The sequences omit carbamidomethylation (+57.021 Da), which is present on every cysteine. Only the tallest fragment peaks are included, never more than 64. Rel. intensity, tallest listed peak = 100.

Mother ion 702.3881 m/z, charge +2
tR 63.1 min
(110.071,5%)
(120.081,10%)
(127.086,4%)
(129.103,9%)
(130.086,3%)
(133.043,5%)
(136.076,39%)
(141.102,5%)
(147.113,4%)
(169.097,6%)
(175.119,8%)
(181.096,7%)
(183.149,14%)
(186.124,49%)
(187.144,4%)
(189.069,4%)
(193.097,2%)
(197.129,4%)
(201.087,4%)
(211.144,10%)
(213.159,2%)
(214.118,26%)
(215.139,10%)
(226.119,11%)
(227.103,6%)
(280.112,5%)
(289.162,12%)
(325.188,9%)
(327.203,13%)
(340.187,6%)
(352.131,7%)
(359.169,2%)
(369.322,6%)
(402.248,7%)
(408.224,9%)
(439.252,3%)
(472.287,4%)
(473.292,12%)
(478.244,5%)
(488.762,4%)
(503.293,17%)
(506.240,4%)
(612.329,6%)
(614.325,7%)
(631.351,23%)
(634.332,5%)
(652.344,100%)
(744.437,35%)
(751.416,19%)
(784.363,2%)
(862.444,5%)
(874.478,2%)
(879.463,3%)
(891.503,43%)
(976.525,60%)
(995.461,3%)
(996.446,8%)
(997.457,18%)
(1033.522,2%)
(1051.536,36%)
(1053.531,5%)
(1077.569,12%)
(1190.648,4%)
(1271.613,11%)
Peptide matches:
  NVLTPQVPFGGFK	99%
Theoretical neutral mass: 1402.7609 Da | Precursor mass error: +0.5 ppm | Protein: Aldehyde dehydrogenase, mitochondrial (550687, A0A7M7R7A7) | Position in protein: 467-479 | Organism: Apis mellifera | Cleavage: one end was not made by the enzyme | Residues whose order the peaks leave open: N1-V2, P8-F9, G10-F12
Peak identities: 147.113 y1+; 408.224 y4+; 652.344 y6+; 751.416 y7+; 879.463 y8+; 976.525 y9+; 488.762 y9++; 1077.569 y10+; 1190.648 y11+; 214.118 b2+; 327.203 b3+; 129.103 y1-H2O+; 130.086 y1-NH3+; 862.444 y8-NH3+; 186.124 a2+; 187.144 int LT-CO; 197.129 int VP; 213.159 int VL; 215.139 int LT; 226.119 int PQ; 325.188 int PQV; 359.169 int PFGG; 506.240 int PFGGF; 120.081 imm. F

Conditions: The sample is from Apis mellifera. Cleaved with trypsin. These spectra were measured on Q Exactive.